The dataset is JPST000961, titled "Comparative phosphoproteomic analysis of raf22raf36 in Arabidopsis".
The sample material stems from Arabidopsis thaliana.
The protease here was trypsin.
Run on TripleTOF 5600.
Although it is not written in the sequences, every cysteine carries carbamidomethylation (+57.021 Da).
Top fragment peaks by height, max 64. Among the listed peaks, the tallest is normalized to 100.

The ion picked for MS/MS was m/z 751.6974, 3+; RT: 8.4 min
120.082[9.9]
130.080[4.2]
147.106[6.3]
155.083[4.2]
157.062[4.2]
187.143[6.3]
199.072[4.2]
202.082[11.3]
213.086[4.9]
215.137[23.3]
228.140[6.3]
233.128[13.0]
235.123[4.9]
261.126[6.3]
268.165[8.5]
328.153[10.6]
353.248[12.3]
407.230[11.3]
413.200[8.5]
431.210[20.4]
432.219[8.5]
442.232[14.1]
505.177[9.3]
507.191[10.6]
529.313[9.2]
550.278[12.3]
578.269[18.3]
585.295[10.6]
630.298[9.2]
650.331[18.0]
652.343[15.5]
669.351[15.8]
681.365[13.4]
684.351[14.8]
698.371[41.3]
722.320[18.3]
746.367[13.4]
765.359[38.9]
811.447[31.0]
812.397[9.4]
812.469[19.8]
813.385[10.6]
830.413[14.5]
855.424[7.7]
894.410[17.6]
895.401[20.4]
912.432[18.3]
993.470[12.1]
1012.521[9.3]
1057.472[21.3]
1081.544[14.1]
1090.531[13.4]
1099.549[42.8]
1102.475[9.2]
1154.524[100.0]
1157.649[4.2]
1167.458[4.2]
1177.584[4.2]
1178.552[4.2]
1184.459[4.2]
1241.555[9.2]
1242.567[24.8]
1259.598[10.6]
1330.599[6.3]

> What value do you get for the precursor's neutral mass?
2252.070 Da, where the mass equals 3 times (m/z − 1.00728).

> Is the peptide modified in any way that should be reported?
Yes, it bears oxidation on M18.

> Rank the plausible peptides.
1. LTESPGLINSSPYEDGWM[Oxidation]IK, probability 0.99

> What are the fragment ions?
407.230 [y3]; 650.331 [y5]; 765.359 [y6]; 894.410 [y7]; 1057.472 [y8]; 1154.524 [y9]; 1241.555 [y10]; 215.137 [b2]; 431.210 [b4]; 585.295 [b6]; 698.371 [b7]; 811.447 [b8]; 1012.521 [b10]; 1099.549 [b11]; 529.313 [y4-CH4SO]; 993.470 [y8-CH4SO]; 413.200 [b4-H2O]; 1081.544 [b11-H2O]; 187.143 [a2]; 155.083 [internal PG]; 202.082 [internal NS]; 261.126 [internal M[Oxidation]I]; 268.165 [internal PGL]